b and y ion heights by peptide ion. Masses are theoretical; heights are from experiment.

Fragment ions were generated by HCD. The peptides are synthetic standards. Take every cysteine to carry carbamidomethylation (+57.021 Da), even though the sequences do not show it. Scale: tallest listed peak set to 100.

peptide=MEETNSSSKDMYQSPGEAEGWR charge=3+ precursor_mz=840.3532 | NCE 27
[175.119, 6.2] (y1),
[261.090, 30.7] (b2),
[390.133, 10.6] (b3),
[418.220, 12.6] (y3),
[451.212, 62.0] (y8++),
[491.181, 4.6] (b4),
[494.728, 10.7] (y9++),
[547.262, 4.9] (y4),
[555.224, 5.4] (b10++),
[618.299, 14.8] (y5),
[692.256, 2.8] (b6),
[747.342, 8.8] (y6),
[766.306, 3.0] (b13++),
[804.363, 23.9] (y7),
[901.416, 100.0] (y8),
[914.402, 9.1] (y16++),
[957.918, 8.1] (y17++),
[988.448, 52.9] (y9),
[1014.939, 11.7] (y18++),
[1065.463, 12.6] (y19++),
[1109.442, 5.5] (b10),
[1116.507, 18.1] (y10),
[1129.985, 12.7] (y20++),
[1194.506, 5.8] (y21++),
[1240.482, 10.2] (b11),
[1279.570, 7.1] (y11),
[1403.545, 5.5] (b12),
[1410.611, 2.8] (y12),
[1531.604, 3.3] (b13)

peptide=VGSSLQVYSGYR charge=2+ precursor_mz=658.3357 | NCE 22
[157.097, 9.2] (b2),
[175.119, 10.5] (y1),
[244.129, 12.4] (b3),
[331.161, 7.1] (b4),
[338.182, 5.2] (y2),
[395.204, 16.5] (y3),
[436.717, 3.6] (y7++),
[444.245, 25.9] (b5),
[482.236, 33.9] (y4),
[493.259, 6.6] (y8++),
[572.304, 25.2] (b6),
[580.291, 19.5] (y10++),
[608.801, 15.2] (y11++),
[645.299, 100.0] (y5),
[671.372, 32.2] (b7),
[744.367, 70.4] (y6),
[834.436, 10.8] (b8),
[872.426, 98.7] (y7),
[985.510, 21.2] (y8),
[1072.542, 16.5] (y9),
[1141.552, 5.2] (b11),
[1159.574, 6.8] (y10),
[1216.596, 7.8] (y11)

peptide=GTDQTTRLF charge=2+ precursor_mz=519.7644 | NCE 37
[159.076, 21.9] (b2),
[166.086, 21.8] (y1),
[274.103, 3.0] (b3),
[279.170, 7.3] (y2),
[402.162, 1.0] (b4),
[435.271, 16.3] (y3),
[503.210, 1.1] (b5),
[536.319, 51.8] (y4),
[637.367, 100.0] (y5),
[760.358, 12.8] (b7),
[765.425, 41.2] (y6),
[873.442, 1.7] (b8),
[880.452, 44.0] (y7)

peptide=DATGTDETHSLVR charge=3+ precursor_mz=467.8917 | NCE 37
[175.119, 44.0] (y1),
[187.071, 35.8] (b2),
[274.187, 11.9] (y2),
[288.119, 2.8] (b3),
[306.185, 28.4] (y5++),
[356.709, 13.6] (y6++),
[387.271, 20.6] (y3),
[421.230, 7.5] (y7++),
[474.303, 100.0] (y4),
[478.743, 20.8] (y8++),
[529.267, 12.6] (y9++),
[557.778, 13.7] (y10++),
[608.302, 3.1] (y11++),
[611.362, 65.8] (y5),
[712.410, 49.2] (y6),
[841.453, 24.6] (y7),
[956.480, 25.9] (y8),
[1057.527, 4.1] (y9),
[1114.549, 2.8] (y10)

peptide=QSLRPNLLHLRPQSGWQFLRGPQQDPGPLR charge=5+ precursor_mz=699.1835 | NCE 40
[175.119, 18.0] (y1),
[216.098, 2.5] (b2),
[270.169, 2.2] (y5++),
[288.203, 1.7] (y2),
[348.693, 0.7] (b6++),
[385.256, 4.6] (y3),
[405.235, 1.2] (b7++),
[442.277, 7.8] (y4),
[485.283, 1.2] (b4),
[539.330, 100.0] (y5),
[654.357, 1.1] (y6),
[667.370, 2.4] (y12++),
[671.369, 2.4] (b17+++),
[696.379, 4.2] (b6),
[720.392, 1.5] (b18+++),
[740.905, 3.1] (y13++),
[782.416, 2.1] (y7),
[809.463, 3.5] (b7),
[811.768, 1.3] (y21+++),
[849.482, 3.1] (b15++),
[857.454, 2.4] (y22+++),
[861.479, 1.4] (b22+++),
[895.149, 1.2] (y23+++),
[904.165, 1.3] (b23+++),
[922.547, 1.5] (b8),
[926.484, 1.9] (y16++),
[942.521, 7.5] (b16++),
[1017.544, 3.6] (b26+++),
[1064.548, 1.4] (y10),
[1082.556, 1.7] (y19++)

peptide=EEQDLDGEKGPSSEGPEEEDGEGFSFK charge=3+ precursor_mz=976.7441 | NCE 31
[147.113, 28.1] (y1),
[259.092, 41.5] (b2),
[294.181, 32.1] (y2),
[381.213, 77.7] (y3),
[387.151, 13.6] (b3),
[502.178, 25.7] (b4),
[528.282, 22.8] (y4),
[551.238, 2.4] (b10++),
[585.303, 78.3] (y5),
[615.262, 11.8] (b5),
[685.791, 86.2] (y12++),
[686.797, 17.6] (b13++),
[714.302, 33.8] (y13++),
[730.289, 7.3] (b6),
[751.318, 3.0] (b14++),
[771.367, 100.0] (y7),
[778.823, 3.8] (y14++),
[779.829, 3.6] (b15++),
[886.394, 72.0] (y8),
[914.381, 8.2] (y17++),
[916.353, 8.0] (b8),
[942.892, 11.7] (y18++),
[1006.940, 24.5] (y19++),
[1015.437, 78.7] (y9),
[1071.461, 4.7] (y20++),
[1099.972, 41.8] (y21++),
[1101.469, 15.1] (b10),
[1144.479, 66.8] (y10),
[1157.485, 39.4] (y22++),
[1214.027, 15.0] (y23++),
[1271.541, 21.0] (y24++),
[1273.522, 29.5] (y11),
[1274.510, 12.5] (b24++),
[1285.554, 6.6] (b12),
[1335.570, 7.1] (y25++),
[1370.575, 41.5] (y12),
[1372.586, 10.3] (b13),
[1427.596, 57.7] (y13),
[1501.629, 8.9] (b14),
[1556.639, 9.0] (y14),
[1558.650, 8.7] (b15),
[1643.671, 7.9] (y15),
[1730.703, 3.0] (y16),
[1827.755, 3.6] (y17),
[1884.777, 6.4] (y18)

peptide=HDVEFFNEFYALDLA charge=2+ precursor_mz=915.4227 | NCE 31
[203.139, 31.6] (y2),
[253.093, 11.4] (b2),
[318.166, 5.4] (y3),
[352.162, 9.9] (b3),
[445.196, 11.5] (b7++),
[481.204, 20.6] (b4),
[509.717, 61.7] (b8++),
[583.251, 30.9] (b9++),
[628.273, 33.6] (b5),
[664.783, 14.1] (b10++),
[700.301, 7.9] (b11++),
[775.341, 38.8] (b6),
[889.384, 26.9] (b7),
[1018.427, 100.0] (b8),
[1165.495, 83.5] (b9),
[1328.558, 31.8] (b10),
[1399.595, 28.3] (b11),
[1512.679, 4.9] (b12)

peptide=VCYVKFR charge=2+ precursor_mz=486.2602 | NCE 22
[175.119, 4.5] (y1),
[260.106, 49.3] (b2),
[322.187, 7.4] (y2),
[356.711, 14.9] (y5++),
[423.170, 11.5] (b3),
[436.726, 82.6] (y6++),
[450.282, 16.3] (y3),
[522.238, 4.6] (b4),
[549.351, 24.9] (y4),
[712.414, 100.0] (y5),
[797.401, 1.1] (b6),
[872.445, 17.1] (y6)

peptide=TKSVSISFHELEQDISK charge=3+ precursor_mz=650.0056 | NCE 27
[147.113, 17.5] (y1),
[159.095, 5.1] (b3++),
[230.150, 22.7] (b2),
[234.145, 5.2] (y2),
[317.182, 3.4] (b3),
[347.229, 3.2] (y3),
[462.256, 2.3] (y4),
[494.267, 3.1] (b9++),
[549.775, 7.6] (y9++),
[558.788, 5.8] (b10++),
[623.309, 3.2] (y10++),
[666.825, 5.9] (y11++),
[719.357, 7.6] (y6),
[723.367, 3.6] (y12++),
[766.883, 15.9] (y13++),
[801.394, 100.0] (b14++),
[816.417, 10.1] (y14++),
[832.441, 7.1] (y7),
[857.936, 3.4] (b15++),
[859.933, 95.4] (y15++),
[961.484, 6.1] (y8),
[1098.543, 4.8] (y9)